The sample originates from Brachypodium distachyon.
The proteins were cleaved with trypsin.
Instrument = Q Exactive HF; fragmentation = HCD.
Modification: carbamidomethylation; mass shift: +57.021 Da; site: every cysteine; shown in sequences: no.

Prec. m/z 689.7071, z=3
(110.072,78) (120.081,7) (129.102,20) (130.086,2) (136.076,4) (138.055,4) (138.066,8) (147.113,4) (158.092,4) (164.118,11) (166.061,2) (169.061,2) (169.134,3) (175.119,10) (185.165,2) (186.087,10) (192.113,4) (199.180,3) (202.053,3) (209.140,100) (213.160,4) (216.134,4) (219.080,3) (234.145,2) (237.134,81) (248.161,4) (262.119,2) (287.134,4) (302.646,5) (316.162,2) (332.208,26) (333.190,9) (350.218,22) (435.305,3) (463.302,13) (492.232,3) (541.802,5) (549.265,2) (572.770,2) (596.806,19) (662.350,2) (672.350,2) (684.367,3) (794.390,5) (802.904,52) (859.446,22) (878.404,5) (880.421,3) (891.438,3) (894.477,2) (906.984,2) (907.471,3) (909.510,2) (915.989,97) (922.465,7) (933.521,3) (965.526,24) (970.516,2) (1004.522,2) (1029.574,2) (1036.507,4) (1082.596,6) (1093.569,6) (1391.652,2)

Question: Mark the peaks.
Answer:
175.119 → y1 +R
333.190 → y3 +GT
549.265 → y5 +SE
662.350 → y6 +L
922.465 → y8 +PY
1036.507 → y9 +N
596.806 → y10^2 +R
802.904 → y14^2
859.446 → y15^2 +L
915.989 → y16^2 +L
965.526 → y17^2 +V
237.134 → b2 +HV
350.218 → b3 +L
463.302 → b4 +L
158.092 → y1-NH3
316.162 → y3-NH3
1391.652 → y12-NH3
794.390 → y14-NH3^2
906.984 → y16-H2O^2
907.471 → y16-NH3^2
332.208 → b3-H2O
209.140 → a2
435.305 → a4
185.165 → int. VL-CO
213.160 → int. VL
110.072 → imm. H
136.076 → imm. Y

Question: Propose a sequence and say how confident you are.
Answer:
- HVLLPVTDRNPYLSEGTR (0.99)

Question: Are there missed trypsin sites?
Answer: 1 left uncut: after R9.

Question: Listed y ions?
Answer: y1, y3, y5, y6, y8, y9, y10, y14, y15, y16 and y17.